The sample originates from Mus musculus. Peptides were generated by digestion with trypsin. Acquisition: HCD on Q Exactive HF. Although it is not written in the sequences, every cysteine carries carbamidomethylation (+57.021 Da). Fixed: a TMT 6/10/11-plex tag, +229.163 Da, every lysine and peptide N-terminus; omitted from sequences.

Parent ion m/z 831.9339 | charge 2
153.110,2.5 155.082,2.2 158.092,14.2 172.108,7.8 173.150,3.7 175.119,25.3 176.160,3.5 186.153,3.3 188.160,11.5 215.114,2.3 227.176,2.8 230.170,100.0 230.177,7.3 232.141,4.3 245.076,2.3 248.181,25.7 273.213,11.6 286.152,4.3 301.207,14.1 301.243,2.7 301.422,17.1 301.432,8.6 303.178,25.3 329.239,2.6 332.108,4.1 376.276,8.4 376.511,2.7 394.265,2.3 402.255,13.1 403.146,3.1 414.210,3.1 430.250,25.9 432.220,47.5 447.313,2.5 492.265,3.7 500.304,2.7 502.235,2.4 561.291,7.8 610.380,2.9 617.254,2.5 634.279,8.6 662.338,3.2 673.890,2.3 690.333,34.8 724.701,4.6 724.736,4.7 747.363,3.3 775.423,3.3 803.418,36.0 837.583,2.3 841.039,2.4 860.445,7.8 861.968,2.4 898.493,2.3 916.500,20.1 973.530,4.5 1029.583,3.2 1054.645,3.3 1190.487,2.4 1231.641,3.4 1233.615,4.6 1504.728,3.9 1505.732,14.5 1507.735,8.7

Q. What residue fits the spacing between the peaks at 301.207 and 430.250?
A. Taking the difference yields 129.043, in agreement with glutamate (E), residue mass 129.043.

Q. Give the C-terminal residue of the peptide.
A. Residue: arginine (R).

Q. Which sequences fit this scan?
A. AEMELLISDEAGR (almost certain, 99%)

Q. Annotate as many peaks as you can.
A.
158.09: y1-NH3
175.12: y1
215.11: y2-NH3
227.18: int. LL
230.17: cleaved tag
232.14: y2
245.08: int. DE
273.21: a1
286.15: y3-NH3
301.21: b1
303.18: y3
332.11: int. SDE
402.26: a2
403.15: int. SDEA
414.21: y4-H2O
430.25: b2
432.22: y4
561.29: b3
617.25: y6-NH3
634.28: y6
662.34: a4
690.33: b4
747.36: y7
775.42: a5
803.42: b5
860.45: y8
898.49: b6-H2O
916.50: b6
973.53: y9
1029.58: b7
1231.64: b9
1233.62: y11

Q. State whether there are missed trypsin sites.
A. Count: 0.